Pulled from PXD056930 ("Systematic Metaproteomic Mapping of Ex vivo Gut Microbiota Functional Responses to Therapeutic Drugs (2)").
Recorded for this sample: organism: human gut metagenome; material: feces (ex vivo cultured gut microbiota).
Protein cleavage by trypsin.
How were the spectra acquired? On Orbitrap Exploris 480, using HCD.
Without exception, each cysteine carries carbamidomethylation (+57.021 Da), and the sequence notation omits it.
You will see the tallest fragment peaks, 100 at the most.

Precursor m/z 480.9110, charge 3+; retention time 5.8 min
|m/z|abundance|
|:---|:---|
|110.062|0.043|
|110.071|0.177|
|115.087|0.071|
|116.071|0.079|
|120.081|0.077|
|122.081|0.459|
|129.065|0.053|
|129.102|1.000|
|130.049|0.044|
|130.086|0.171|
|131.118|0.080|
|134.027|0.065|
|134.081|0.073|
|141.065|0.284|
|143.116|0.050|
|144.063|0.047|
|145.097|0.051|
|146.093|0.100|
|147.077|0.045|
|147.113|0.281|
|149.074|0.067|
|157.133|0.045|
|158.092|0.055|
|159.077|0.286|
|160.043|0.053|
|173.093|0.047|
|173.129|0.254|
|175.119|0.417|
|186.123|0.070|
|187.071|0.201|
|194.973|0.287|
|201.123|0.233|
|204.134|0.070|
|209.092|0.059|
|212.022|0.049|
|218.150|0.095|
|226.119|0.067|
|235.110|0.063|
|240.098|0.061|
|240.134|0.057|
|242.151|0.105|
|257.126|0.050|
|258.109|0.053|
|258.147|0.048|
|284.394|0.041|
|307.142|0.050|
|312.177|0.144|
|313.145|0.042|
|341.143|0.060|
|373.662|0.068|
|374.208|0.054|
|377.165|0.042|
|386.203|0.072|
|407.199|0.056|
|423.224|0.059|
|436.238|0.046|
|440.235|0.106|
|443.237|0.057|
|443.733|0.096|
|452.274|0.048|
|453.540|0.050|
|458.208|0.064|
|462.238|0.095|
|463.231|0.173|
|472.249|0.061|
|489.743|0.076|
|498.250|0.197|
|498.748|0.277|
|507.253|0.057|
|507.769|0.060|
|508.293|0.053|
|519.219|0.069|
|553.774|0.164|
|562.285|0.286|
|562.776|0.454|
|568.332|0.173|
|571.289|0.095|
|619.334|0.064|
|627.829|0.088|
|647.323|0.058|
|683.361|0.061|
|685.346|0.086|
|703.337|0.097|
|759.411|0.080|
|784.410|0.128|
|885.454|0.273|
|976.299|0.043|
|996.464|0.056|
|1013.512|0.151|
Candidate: ADIQQTTN(deam)KQHR
Certainty: confident
Other contenders: -
Matched intensity: 35% | Backbone bonds with an ion: 11 of 11 | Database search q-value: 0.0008 | Observed mass: 1439.711 Da | Residues whose order the peaks leave open: none
Peak labels: 175.12 -> y1, 312.18 -> y2, 440.24 -> y3, 568.33 -> y4, 683.36 -> y5, 784.41 -> y6, 885.45 -> y7, 443.24 -> y7^2, 1013.51 -> y8, 507.25 -> y8^2, 571.29 -> y9^2, 627.83 -> y10^2, 685.35 -> y11^2, 187.07 -> b2, 158.09 -> y1-NH3, 498.25 -> y8-H2O^2, 498.75 -> y8-NH3^2, 562.29 -> y9-H2O^2, 562.78 -> y9-NH3^2, 159.08 -> a2, 110.07 -> Imm-H